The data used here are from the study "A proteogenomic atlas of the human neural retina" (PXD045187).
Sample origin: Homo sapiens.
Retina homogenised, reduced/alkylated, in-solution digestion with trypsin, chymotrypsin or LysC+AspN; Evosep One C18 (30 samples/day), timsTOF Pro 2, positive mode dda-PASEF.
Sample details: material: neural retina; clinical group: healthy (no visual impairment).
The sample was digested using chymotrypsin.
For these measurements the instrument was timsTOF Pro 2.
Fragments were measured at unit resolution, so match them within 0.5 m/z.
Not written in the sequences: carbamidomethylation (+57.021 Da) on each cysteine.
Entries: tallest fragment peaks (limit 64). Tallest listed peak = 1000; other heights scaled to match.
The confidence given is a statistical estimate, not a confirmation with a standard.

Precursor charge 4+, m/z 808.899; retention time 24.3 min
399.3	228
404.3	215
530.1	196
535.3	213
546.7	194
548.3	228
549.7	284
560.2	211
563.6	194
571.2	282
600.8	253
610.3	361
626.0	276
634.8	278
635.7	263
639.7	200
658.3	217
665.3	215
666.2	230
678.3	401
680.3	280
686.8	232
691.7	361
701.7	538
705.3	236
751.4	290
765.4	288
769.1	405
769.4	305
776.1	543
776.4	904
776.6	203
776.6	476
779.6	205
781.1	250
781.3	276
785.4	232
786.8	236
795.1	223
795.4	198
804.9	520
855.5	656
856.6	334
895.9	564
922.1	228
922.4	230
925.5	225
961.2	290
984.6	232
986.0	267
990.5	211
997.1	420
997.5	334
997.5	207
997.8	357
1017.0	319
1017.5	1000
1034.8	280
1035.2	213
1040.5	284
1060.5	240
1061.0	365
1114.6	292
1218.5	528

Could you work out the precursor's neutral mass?
M = (m/z − 1.00728) × 4 = 3231.567 Da.

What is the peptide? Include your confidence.
TETETESRERAEELELESEEGATRPKIL
Conf.: 99%

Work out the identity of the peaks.
y8 (855.5), y9 (984.6), y11++ (600.8), y14++ (786.8), b10++ (610.3), b15++ (895.9), b17++ (1017.5), b17+++ (678.3), b18++ (1061.0), b21++ (1218.5), b26+++ (997.1), y8 M+1 (856.6)